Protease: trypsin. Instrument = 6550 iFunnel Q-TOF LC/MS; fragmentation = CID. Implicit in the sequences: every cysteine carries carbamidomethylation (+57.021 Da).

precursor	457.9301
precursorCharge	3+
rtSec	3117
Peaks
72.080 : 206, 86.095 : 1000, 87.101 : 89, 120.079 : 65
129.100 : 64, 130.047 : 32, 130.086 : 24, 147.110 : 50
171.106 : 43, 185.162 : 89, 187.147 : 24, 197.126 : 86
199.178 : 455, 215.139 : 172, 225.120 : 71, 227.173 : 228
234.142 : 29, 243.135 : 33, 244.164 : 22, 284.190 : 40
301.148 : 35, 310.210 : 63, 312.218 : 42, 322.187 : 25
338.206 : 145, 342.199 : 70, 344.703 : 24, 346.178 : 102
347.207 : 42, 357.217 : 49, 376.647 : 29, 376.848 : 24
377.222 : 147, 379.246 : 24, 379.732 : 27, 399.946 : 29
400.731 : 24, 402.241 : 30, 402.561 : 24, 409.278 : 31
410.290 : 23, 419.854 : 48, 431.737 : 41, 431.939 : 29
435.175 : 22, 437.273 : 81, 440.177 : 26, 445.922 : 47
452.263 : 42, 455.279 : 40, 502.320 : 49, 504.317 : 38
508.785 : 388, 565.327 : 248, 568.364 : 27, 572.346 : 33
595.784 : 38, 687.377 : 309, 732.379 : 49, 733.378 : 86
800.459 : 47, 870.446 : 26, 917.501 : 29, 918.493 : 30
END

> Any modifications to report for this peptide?
No reportable modification.

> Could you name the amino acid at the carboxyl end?
K, that is, lysine.

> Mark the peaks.
| m/z | ion |
|---|---|
| 86.095 | L/I immonium |
| 508.785 | y9 2+ |
| 565.327 | y10 2+ |
| 72.080 | V immonium |
| 215.139 | a2 |
| 377.222 | y10 3+ |
| 338.206 | b3-H2O |
| 437.273 | b4-H2O |
| 225.120 | b2-H2O |
| 147.110 | y1 |
| 732.379 | y6 |
| 502.320 | y4 |
| 455.279 | b4 |
| 301.148 | GKD internal |
| 243.135 | b2 |
| 917.501 | y8 |
| 870.446 | b8 |
| 130.086 | y1-NH3 |
| 187.147 | y3 2+ |

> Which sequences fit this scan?
ELLVGKDDELLK (99%)